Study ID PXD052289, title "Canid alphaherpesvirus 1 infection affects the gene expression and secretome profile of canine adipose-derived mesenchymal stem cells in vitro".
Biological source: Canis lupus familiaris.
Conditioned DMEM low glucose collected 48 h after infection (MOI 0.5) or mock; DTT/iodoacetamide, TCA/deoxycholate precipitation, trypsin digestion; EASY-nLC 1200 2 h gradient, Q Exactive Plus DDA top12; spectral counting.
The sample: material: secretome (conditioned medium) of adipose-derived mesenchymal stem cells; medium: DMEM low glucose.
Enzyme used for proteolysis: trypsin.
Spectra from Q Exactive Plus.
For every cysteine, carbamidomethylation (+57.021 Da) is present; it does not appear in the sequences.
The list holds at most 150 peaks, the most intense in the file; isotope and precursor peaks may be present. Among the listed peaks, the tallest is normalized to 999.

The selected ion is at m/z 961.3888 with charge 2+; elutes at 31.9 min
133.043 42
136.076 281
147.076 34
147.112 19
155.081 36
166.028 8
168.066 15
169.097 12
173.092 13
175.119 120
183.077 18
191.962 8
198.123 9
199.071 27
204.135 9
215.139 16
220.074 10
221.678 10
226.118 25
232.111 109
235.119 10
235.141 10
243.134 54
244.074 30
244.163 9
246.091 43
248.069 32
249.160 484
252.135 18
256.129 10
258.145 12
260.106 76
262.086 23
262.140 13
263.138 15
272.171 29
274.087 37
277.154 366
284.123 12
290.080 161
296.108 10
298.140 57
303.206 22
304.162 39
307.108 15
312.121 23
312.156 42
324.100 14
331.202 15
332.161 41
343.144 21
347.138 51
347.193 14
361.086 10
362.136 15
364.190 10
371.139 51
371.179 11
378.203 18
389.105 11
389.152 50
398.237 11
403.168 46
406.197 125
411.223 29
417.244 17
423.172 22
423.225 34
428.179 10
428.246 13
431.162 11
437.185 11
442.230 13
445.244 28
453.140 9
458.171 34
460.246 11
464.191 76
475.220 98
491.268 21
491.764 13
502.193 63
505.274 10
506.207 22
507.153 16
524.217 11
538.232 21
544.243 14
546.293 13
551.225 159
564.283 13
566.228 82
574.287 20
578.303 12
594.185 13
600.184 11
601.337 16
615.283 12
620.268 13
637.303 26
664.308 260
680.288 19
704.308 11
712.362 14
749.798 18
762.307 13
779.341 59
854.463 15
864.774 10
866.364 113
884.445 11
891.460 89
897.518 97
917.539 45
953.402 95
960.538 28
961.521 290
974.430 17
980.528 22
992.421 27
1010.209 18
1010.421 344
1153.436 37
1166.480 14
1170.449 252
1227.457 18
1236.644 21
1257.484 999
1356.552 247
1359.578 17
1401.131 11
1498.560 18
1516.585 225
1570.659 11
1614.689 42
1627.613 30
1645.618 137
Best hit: YLECVSCGSSDLSCER
Certainty: almost certain, 99%
Also possible: nothing close
Chemical formula: C75H120N22O31S3 | Share of listed intensity explained: 69% | Bonds covered: 14 of 15 | Residues the ladder does not order: Y1-L2
Fragment matches:
  1257.484 y11
  249.160 a2
  277.154 b2
  1010.421 y9
  136.076 imm Y
  664.308 y5
  1170.449 y10
  1356.552 y12
  1516.585 y13
  290.080 internal EC
  551.225 y4
  1645.618 y14
  406.197 b3
  175.119 y1
  866.364 y7
  232.111 internal CV-CO
  953.402 y8
  566.228 b4
  260.106 internal CV
  464.191 y3
  779.341 y6
  243.134 internal LE
  347.138 internal CVS
  371.139 internal ECV-H2O
  389.152 internal ECV
  133.043 imm C(cam)
  304.162 y2
  1153.436 y10-NH3
  248.069 internal SC
  1627.613 y14-H2O
  262.086 internal EC-CO
  538.232 a4
  378.203 a3
  1498.560 y13-H2O
  215.139 internal LE-CO
  762.307 y6-NH3
  220.074 internal SC-CO